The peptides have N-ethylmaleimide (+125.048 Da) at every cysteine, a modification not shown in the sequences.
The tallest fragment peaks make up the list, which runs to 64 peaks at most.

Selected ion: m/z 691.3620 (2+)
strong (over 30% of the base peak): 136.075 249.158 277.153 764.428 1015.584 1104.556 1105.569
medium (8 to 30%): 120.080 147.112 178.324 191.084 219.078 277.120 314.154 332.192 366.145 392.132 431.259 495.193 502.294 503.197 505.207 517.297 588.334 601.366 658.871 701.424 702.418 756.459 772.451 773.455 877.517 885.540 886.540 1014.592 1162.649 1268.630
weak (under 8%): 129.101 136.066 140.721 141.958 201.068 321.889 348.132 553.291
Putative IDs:
  LYCIYVAVGQK, probability 99%
Mods: only the fixed ones
Calculated mass: 1380.7112 Da
Precursor error: -1.2 ppm
Explained intensity: 54%
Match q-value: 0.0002
Precursor neutral mass: 1380.709 Da
Order not fixed by the main ion series: G9-Q10
Fragment annotation: [(129.101, "y1-H2O+"), (136.075, "immonium Y"), (147.112, "y1+"), (249.158, "a2+"), (277.153, "b2+"), (332.192, "y3+"), (431.259, "y4+"), (502.294, "y5+"), (505.207, "b3+"), (553.291, "y9++"), (601.366, "y6+"), (764.428, "y7+"), (877.517, "y8+"), (1105.569, "y9+"), (1268.630, "y10+")]
Probably co-isolated: M[+15.9949]AFEIALAAAEVK/2 at m/z 690.36, with b2+ 219.078, b3+ 366.145, b4+ 495.193, y5+ 517.297, y6+ 588.334, y8+ 772.451, y9+ 885.540

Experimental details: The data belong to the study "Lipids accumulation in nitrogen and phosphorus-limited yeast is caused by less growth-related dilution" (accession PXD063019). The study covers Yarrowia lipolytica and Rhodotorula toruloides. Recorded for this sample: strain: IFO0880; material: cells; method: label-free data-dependent acquisition, Orbitrap Fusion Lumos. The digesting enzyme was trypsin. Precursors were fragmented using HCD.